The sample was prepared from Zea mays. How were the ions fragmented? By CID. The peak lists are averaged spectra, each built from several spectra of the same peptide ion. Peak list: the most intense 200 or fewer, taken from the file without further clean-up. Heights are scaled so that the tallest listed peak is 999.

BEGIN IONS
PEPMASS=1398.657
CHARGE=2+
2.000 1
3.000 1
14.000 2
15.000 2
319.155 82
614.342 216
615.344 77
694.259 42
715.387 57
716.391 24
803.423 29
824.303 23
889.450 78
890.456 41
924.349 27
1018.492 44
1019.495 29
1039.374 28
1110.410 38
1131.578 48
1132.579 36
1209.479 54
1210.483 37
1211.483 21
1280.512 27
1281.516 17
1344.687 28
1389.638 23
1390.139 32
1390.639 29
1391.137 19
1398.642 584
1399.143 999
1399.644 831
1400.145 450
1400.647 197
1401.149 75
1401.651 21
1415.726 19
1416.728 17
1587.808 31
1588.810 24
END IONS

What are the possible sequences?
TDSEGGFETDAVATANVLESSTPVVDGK
Estimated probability: 99%

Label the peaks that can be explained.
1399.143 is p++ 13C; 1399.644 is p++ 13C2; 1398.642 is p++; 1400.145 is p++ 13C3; 614.342 is y6+; 319.155 is y3+; 889.450 is y9+; 615.344 is y6+ 13C; 715.387 is y7+; 1209.479 is b12+; 1131.578 is y11+; 1018.492 is y10+; 694.259 is b7+; 890.456 is y9+ 13C; 1110.410 is b11+; 1210.483 is b12+ 13C; 1132.579 is y11+ 13C; 1390.139 is p-H2O++ 13C; 1587.808 is y16+; 1019.495 is y10+ 13C; 1390.639 is p-H2O++ 13C2; 1344.687 is y13+; 1039.374 is b10+; 924.349 is b9+; 1280.512 is b13+; 716.391 is y7+ 13C; 1588.810 is y16+ 13C; 1389.638 is p-H2O++; 1211.483 is b12+ 13C2; 1391.137 is p-H2O++ 13C3; 1415.726 is y14+; 1416.728 is y14+ 13C; 1281.516 is b13+ 13C

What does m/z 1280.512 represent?
The peak at m/z 1280.512 belongs to b13+, i.e. the first 13 residues (TDSEGGFETDAVA), charge 1+.

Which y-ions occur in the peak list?
y3, y6, y7, y9, y10, y11, y13, y14 and y16.

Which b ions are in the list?
b7, b9, b10, b11, b12 and b13.